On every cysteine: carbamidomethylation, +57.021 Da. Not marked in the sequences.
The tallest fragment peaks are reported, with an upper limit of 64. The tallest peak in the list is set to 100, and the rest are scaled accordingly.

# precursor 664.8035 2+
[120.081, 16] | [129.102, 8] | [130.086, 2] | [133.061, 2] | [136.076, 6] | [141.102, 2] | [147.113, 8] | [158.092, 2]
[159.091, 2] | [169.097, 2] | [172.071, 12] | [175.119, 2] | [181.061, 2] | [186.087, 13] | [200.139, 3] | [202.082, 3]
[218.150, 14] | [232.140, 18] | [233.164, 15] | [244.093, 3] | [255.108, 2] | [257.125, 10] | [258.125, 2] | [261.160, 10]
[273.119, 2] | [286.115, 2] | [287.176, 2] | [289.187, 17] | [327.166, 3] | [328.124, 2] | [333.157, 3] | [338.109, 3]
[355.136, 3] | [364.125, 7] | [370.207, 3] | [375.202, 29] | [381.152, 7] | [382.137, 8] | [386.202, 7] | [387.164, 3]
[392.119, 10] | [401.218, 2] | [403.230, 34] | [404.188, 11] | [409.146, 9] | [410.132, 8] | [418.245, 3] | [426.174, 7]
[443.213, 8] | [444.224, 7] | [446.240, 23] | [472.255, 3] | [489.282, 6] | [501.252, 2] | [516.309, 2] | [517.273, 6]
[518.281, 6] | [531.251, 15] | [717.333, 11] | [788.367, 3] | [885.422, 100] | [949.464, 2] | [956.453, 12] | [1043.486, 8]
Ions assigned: y1 175.119 | y2 232.140 | y4 444.224 | y5 531.251 | y6 717.333 | y7 788.367 | y8 885.422 | y8++ 443.213 | y9 956.453 | y10 1043.486 | b2 172.071 | b3 286.115 | y1-NH3 158.092 | b4-H2O 355.136 | b5-H2O 426.174 | int(NSA-H2O) 255.108 | int(NSA) 273.119 | int(SAPA) 327.166 | int(NNSA) 387.164 | immonium W 159.091
Interpretation: GNNSAPAWSPDGR
P(correct): 99%
Alternatives: -
PTMs: none; Chemical formula: C55H81N19O20; Calculated mass: 1327.5905 Da; Mass error: +1.4 ppm; Bond coverage: 10 of 12

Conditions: The proteins had been digested by trypsin. Note that the data were acquired on Q Exactive HF with HCD fragmentation.